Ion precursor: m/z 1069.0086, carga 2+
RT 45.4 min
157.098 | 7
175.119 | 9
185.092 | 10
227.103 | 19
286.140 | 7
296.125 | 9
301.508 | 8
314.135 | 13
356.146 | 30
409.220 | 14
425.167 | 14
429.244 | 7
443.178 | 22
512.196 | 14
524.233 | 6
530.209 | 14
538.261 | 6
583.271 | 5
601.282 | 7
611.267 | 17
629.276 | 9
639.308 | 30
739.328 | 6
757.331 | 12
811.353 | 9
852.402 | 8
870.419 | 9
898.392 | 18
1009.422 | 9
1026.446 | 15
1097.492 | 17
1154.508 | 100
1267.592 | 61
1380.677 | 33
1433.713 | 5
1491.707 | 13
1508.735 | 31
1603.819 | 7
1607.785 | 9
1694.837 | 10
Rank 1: SPEESVQLLGAQSGDTESFR
Chance of being right: 99%
Modifications: none
Chemical formula: C89H141N25O36
Calculated monoisotopic mass: 2135.9971 Da
Precursor error: +2.6 ppm
Bond coverage: 16 of 19
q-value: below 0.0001
Peak identities: 175.119 is y1; 409.220 is y3; 538.261 is y4; 639.308 is y5; 811.353 is y7; 898.392 is y8; 1026.446 is y9; 1097.492 is y10; 1154.508 is y11; 1267.592 is y12; 1380.677 is y13; 1508.735 is y14; 1694.837 is y16; 185.092 is b2; 314.135 is b3; 443.178 is b4; 530.209 is b5; 629.276 is b6; 757.331 is b7; 870.419 is b8; 1009.422 is y9-NH3; 1491.707 is y14-NH3; 296.125 is b3-H2O; 425.167 is b4-H2O; 512.196 is b5-H2O; 611.267 is b6-H2O; 739.328 is b7-H2O; 852.402 is b8-H2O; 157.098 is a2; 286.140 is a3; 601.282 is a6; 227.103 is int PE; 356.146 is int PEE

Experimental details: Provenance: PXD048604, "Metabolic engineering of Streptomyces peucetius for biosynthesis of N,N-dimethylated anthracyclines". Organism(s): Streptomyces peucetius subsp. caesius. Cleaved with trypsin. The mass spectrometer used was Q Exactive HF, with HCD as the fragmentation method.